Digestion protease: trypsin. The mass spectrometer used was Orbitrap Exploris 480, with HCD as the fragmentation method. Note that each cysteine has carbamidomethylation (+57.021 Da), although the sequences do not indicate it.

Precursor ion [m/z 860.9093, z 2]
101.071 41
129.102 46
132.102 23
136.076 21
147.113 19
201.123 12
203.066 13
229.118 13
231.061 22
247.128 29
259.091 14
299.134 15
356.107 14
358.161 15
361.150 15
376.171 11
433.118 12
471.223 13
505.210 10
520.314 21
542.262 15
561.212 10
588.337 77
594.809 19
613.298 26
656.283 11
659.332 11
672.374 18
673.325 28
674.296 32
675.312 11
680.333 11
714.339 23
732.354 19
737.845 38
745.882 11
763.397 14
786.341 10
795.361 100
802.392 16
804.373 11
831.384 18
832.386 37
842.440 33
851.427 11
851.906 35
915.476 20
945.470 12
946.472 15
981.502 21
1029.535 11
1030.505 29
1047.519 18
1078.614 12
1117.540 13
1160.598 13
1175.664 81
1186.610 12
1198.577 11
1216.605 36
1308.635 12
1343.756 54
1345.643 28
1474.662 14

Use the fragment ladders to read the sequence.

The precursor's neutral mass is 1719.804 Da, given m/z 860.9093 and charge 2+.

For the y series, read from the C-terminus and start from water plus a proton (19.018):
y1 132.102: +113.084 = L/I
y2 247.128: +115.026 = D
y3 376.171: +129.043 = E
y4 505.210: +129.039 = E
y ion 1047.519: +542.309 = a gap (residues unknown)
y ion 1160.598: +113.079 = L/I
How far from the last y ion to MH+? 560.21 = a gap (residues unknown)

b ions: N-terminus first, starting mass one proton (1.007):
b2 231.061: +230.054 = tentatively D + D
b4 433.118: +202.057 = tentatively D + S, order unknown
b5 561.212: +128.094 = K
b6 674.296: +113.084 = L/I
b7 802.392: +128.096 = K
b8 915.476: +113.084 = L/I
b9 1030.505: +115.029 = D
b10 1117.540: +87.035 = S
b11 1216.605: +99.065 = V
b12 1345.643: +129.038 = E
The gap from the last b ion to the whole peptide (MH+, less water) is 357.16, which corresponds to a gap (residues unknown)

The steps fix [230.054][202.057]KLKLDSVEEDL, where a mass stands for residues that they leave open. Any L could be I.

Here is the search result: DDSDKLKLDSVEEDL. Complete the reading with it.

230.054 Da is DD, whose residues add up to 230.054.
202.057 Da is SD, whose residues add up to 202.059.
Total: 1719.805 Da calculated, 1719.804 Da from the precursor.

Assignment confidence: 0.99
Fragment ions:
132.10,y1
203.07,a2
229.12,y2-H2O
231.06,b2
247.13,y2
259.09,int(EE)
358.16,y3-H2O
376.17,y3
433.12,b4
505.21,y4
561.21,b5
656.28,b6-H2O
673.33,b12++
674.30,b6
737.85,b13++
745.88,y13++
795.36,b14++
802.39,b7
851.91,precursor-H2O++
915.48,b8
1030.51,b9
1047.52,y9
1117.54,b10
1160.60,y10
1216.61,b11
1345.64,b12